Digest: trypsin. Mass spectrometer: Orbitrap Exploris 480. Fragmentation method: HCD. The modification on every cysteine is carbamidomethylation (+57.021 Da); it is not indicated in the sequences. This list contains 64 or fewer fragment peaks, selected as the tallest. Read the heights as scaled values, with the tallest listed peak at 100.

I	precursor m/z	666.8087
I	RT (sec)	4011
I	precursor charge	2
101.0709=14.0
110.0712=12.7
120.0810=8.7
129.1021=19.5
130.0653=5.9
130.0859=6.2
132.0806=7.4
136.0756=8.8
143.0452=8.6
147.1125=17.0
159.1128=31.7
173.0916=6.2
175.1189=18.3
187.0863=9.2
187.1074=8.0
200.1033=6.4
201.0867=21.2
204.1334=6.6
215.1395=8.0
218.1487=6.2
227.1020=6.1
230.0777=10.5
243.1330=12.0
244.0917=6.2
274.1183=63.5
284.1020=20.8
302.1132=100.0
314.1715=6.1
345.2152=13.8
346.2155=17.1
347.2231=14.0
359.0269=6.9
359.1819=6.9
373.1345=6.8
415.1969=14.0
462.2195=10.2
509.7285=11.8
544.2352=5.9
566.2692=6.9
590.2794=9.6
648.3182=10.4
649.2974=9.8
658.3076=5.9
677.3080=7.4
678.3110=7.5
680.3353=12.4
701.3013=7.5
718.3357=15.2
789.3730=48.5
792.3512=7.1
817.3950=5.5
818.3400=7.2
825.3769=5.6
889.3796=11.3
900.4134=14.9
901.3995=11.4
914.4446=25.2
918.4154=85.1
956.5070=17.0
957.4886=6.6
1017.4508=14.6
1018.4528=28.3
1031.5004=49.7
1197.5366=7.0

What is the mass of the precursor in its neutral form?
The value is 1331.603 Da, the product of (m/z − 1.00728) and 2.

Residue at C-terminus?
Lysine, written K.

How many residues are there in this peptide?
Its length is 11 residues.

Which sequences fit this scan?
{"DWIEAQQDEAK": "99%"}

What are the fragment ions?
147.1125 [y1+], 218.1487 [y2+], 462.2195 [y4+], 590.2794 [y5+], 718.3357 [y6+], 789.3730 [y7+], 918.4154 [y8+], 1031.5004 [y9+], 302.1132 [b2+], 415.1969 [b3+], 544.2352 [b4+], 129.1021 [y1-H2O+], 130.0859 [y1-NH3+], 284.1020 [b2-H2O+], 274.1183 [a2+], 173.0916 [internal EA-CO], 200.1033 [internal AQ], 201.0867 [internal EA], 215.1395 [internal IE-CO], 243.1330 [internal IE], 244.0917 [internal QD], 314.1715 [internal IEA], 373.1345 [internal QDE], 101.0709 [Imm-Q]

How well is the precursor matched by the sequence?
By calculation the m/z is 666.8070, which means an error of +2.6 ppm.

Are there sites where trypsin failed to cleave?
None.

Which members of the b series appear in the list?
b2, b3 and b4.

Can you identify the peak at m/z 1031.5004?
m/z 1031.5004: y9+, the last 9 residues (IEAQQDEAK), charge 1+.